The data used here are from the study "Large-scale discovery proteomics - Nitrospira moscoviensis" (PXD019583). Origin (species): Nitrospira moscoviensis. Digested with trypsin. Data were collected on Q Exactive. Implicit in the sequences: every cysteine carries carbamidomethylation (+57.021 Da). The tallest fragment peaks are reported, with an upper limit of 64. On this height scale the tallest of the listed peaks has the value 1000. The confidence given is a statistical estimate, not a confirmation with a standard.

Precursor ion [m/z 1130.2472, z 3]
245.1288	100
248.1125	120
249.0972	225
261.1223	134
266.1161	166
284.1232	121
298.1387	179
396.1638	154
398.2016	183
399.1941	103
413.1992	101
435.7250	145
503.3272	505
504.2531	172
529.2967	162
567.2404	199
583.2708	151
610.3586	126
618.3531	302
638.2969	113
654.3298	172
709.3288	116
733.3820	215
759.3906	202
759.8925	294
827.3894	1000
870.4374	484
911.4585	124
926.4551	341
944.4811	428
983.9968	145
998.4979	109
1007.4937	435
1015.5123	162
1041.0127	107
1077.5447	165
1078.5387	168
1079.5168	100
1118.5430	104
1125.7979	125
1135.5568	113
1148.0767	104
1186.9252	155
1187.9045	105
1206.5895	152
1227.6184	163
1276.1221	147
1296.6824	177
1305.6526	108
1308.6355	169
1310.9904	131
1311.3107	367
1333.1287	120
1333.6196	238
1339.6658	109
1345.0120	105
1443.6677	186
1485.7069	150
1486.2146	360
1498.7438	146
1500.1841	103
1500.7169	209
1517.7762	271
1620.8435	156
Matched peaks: b2-H2O (248.1125); b2-NH3 (249.0972); b3-NH3 (396.1638); internal PGDK (398.2016); b7++ (399.1941); b3 (413.1992); b9-NH3++ (504.2531); y5 (529.2967); b5-NH3 (638.2969); b6-NH3 (709.3288); y9-H2O (926.4551); y9 (944.4811); y10-NH3 (998.4979); b9-NH3 (1007.4937); y10 (1015.5123); b10-H2O (1077.5447); b10-NH3 (1078.5387); y13 (1296.6824); y15 (1498.7438)
Top candidate: QHFLEAANLAPGDKVIWDSPALAPFGNPTSPK
Confidence: about even
Measured neutral mass: 3387.720 Da